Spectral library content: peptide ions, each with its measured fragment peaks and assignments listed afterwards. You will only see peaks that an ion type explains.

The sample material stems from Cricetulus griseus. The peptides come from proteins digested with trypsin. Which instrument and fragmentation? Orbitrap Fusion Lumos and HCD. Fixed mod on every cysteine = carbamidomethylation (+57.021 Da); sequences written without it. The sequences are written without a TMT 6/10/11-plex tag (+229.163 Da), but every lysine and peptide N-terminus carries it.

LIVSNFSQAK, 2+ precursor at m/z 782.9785
120.081 : 2.45% imm F
202.082 : 1.79% internal SN
230.170 : 100.00% cleaved tag
315.259 : 26.20% a1
343.254 : 56.45% b1
349.151 : 1.41% internal SNF
376.276 : 24.04% y1
428.342 : 9.85% a2
447.312 : 22.34% y2
456.338 : 52.44% b2
527.412 : 5.63% a3
555.406 : 24.80% b3
558.345 : 4.16% y3-NH3
575.371 : 10.31% y3
624.428 : 1.46% b4-H2O
642.438 : 12.93% b4
644.388 : 1.92% y4-H2O
662.403 : 22.83% y4
728.486 : 3.16% a5
738.470 : 3.22% b5-H2O
756.481 : 15.99% b5
774.465 : 5.32% precursor-NH3(2+)
809.471 : 10.94% y5
875.555 : 6.65% a6
903.550 : 10.79% b6
906.487 : 1.38% y6-NH3
923.515 : 8.96% y6
962.585 : 1.49% a7
972.570 : 1.74% b7-H2O
990.580 : 4.70% b7
992.535 : 1.62% y7-H2O
993.517 : 2.46% y7-NH3
1010.546 : 27.66% y7
1090.648 : 2.63% a8
1092.589 : 1.59% y8-NH3
1100.625 : 2.82% b8-H2O
1109.615 : 22.80% y8
1118.641 : 7.70% b8
1189.677 : 3.25% b9
1222.698 : 15.70% y9
ID confidence: 0.99

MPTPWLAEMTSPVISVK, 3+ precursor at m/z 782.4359
230.170 : 69.01% cleaved tag
361.212 : 6.60% b1
376.277 : 100.00% y1
475.345 : 9.96% y2
559.312 : 16.34% b3
562.377 : 21.02% y3
675.461 : 14.45% y4
774.529 : 3.92% y5
814.448 : 5.44% a5
842.444 : 30.20% b5
871.582 : 19.49% y6
955.529 : 9.52% b6
958.614 : 4.67% y7
1026.564 : 5.57% b7
1155.608 : 7.51% b8
1268.640 : 4.60% b9-H2O
ID confidence: 0.90